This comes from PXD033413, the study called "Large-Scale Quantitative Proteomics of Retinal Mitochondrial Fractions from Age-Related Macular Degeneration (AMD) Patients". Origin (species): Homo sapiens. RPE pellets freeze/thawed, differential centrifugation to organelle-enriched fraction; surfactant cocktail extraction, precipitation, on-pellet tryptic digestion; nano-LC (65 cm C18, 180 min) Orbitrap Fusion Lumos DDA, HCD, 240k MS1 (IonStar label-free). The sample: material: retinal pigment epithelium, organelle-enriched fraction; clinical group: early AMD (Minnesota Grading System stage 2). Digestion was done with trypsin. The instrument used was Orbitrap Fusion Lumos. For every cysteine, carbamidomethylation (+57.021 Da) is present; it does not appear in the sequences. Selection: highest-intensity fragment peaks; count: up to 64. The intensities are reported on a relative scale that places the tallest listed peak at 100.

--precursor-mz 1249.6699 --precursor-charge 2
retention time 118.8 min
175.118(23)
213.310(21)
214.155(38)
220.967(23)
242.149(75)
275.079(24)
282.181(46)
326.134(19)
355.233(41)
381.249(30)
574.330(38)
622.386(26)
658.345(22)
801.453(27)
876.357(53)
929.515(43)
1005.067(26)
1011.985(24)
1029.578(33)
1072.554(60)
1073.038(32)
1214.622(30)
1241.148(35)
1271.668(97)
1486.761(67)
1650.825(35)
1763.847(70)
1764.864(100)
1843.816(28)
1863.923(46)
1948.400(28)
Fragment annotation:
y16 isotope	1764.86
y12	1271.67
b2	242.15
y16	1763.85
y14	1486.76
y20^2+	1072.55
int. IPA	282.18
y8	929.52
b3	355.23
y5	574.33
a2	214.16
p-NH3^2+	1241.15
int. PALV	381.25
y7	801.45
y1	175.12
Top hit: QLIPALVNYSQGGEVQQVSQAIR
Probability correct: 0.90
Mass error: -1.5 ppm
Matched intensity: 63%
Bond coverage: 9 of 22
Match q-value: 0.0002
Neutral mass: 2497.325 Da
Order taken from the database: Q1-L2, P4-V7, N8-Y9, S10-Q11, G12-V15, Q17-V18, S19-I22